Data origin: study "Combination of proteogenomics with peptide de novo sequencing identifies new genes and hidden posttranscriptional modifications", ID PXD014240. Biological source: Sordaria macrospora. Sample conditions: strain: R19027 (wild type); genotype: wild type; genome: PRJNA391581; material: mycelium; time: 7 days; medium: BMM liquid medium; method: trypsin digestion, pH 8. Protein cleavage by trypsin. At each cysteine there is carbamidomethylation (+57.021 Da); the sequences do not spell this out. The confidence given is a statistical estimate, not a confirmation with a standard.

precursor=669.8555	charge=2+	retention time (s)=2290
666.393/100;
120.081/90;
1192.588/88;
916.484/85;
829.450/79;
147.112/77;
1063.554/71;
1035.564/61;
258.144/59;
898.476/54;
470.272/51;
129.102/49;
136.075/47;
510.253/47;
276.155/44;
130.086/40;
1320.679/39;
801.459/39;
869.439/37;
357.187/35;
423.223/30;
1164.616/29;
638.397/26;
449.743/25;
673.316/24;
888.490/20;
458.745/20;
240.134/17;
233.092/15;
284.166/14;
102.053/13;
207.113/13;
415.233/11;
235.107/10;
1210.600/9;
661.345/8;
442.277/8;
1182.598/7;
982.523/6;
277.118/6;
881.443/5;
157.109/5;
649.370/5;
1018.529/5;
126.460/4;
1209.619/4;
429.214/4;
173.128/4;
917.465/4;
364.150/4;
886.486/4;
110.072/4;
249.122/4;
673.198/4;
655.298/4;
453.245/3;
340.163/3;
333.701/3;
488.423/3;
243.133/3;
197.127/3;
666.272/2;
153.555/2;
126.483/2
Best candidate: RAEIPVYSFEK - very high, 99%
Chemical formula: C62H95N15O18 | Share of listed intensity explained: 90% | Cleavages seen: 9 of 10 | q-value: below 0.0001 | Order not fixed by the main ion series: A2-E3
Ion assignments: 102.05 [immonium E], 120.08 [immonium F], 129.10 [y1-H2O], 130.09 [y1-NH3], 136.08 [immonium Y], 147.11 [y1], 197.13 [internal-PV], 207.11 [internal-SF-CO], 235.11 [internal-SF], 243.13 [internal-EI], 249.12 [internal-FE-CO], 258.14 [y2-H2O], 276.16 [y2], 277.12 [internal-FE], 284.17 [b5(2+)], 333.70 [b6(2+)], 340.16 [b3-NH3], 357.19 [b3], 364.15 [internal-SFE], 415.23 [b7(2+)], 423.22 [y3], 442.28 [a4], 449.74 [b8-H2O(2+)], 453.25 [b4-NH3], 458.75 [b8(2+)], 470.27 [b4], 510.25 [y4], 638.40 [a6], 649.37 [b6-NH3], 655.30 [y5-H2O], 661.35 [prec-NH3(2+)], 666.39 [b6], 673.32 [y5], 801.46 [a7], 829.45 [b7], 869.44 [y7], 888.49 [a8], 898.48 [b8-H2O], 916.48 [b8], 982.52 [y8], 1035.56 [a9], 1063.55 [b9], 1182.60 [y10], 1192.59 [b10]